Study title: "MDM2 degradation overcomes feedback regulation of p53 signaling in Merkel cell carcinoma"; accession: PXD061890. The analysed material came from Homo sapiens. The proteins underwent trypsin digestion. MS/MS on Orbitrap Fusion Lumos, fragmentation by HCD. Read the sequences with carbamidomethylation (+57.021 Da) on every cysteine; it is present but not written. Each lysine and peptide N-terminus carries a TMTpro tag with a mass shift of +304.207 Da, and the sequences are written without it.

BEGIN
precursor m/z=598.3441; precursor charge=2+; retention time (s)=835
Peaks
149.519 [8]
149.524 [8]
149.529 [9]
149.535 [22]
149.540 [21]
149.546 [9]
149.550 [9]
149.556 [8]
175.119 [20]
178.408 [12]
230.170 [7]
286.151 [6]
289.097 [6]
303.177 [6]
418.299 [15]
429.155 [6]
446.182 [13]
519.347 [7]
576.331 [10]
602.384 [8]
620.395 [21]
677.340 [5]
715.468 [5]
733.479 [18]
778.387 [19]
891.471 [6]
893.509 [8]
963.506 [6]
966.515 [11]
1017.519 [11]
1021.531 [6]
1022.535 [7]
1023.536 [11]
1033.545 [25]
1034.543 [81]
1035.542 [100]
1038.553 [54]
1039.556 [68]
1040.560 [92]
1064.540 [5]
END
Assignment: LTTICQR - almost certain
Mods: only the fixed ones | Chemical formula: C44[13C]7H91N13[15N]2O15S | Precursor error: +1.8 ppm | Share of listed intensity explained: 20% | Backbone bonds with an ion: 6 of 6 | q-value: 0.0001 | Taxon: Homo sapiens | Measured neutral mass: 1194.674 Da | Stretches of unproven order: none
Interpreted peaks: 175.119 [y1], 286.151 [y2-17], 303.177 [y2], 418.299 [b1], 446.182 [y3-17], 519.347 [b2], 602.384 [b3-18], 620.395 [b3], 677.340 [y5], 715.468 [b4-18], 733.479 [b4], 778.387 [y6], 893.509 [b5]